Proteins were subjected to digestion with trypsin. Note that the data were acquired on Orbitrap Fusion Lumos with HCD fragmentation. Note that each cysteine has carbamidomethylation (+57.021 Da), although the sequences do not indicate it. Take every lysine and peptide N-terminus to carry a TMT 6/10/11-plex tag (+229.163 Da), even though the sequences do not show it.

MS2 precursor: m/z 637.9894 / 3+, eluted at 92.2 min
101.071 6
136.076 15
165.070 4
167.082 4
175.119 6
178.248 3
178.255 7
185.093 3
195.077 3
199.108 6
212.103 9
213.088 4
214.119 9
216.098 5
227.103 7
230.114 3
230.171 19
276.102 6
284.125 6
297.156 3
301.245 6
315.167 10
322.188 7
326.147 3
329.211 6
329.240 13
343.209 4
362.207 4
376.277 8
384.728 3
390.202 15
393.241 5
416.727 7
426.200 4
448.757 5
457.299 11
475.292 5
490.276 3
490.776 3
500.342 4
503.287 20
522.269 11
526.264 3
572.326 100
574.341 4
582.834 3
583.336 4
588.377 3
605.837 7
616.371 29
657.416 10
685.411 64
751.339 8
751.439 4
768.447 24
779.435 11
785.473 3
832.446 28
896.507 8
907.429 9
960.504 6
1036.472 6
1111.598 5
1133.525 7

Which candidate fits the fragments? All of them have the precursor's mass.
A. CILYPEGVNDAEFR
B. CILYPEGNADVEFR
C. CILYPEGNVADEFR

(A)
Matched b and y ion counts: 11 for A, 9 for B and 9 for C.

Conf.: 99%
What each peak is:
* 136.076 = Imm-Y
* 175.119 = y1
* 230.171 = intact tag
* 284.125 = internal-PEG
* 322.188 = y2
* 362.207 = a1
* 390.202 = b1
* 475.292 = a2
* 503.287 = b2
* 522.269 = y4
* 588.377 = a3
* 616.371 = b3
* 751.339 = y6
* 751.439 = a4
* 779.435 = b4
* 907.429 = y8
* 1036.472 = y9
* 1133.525 = y10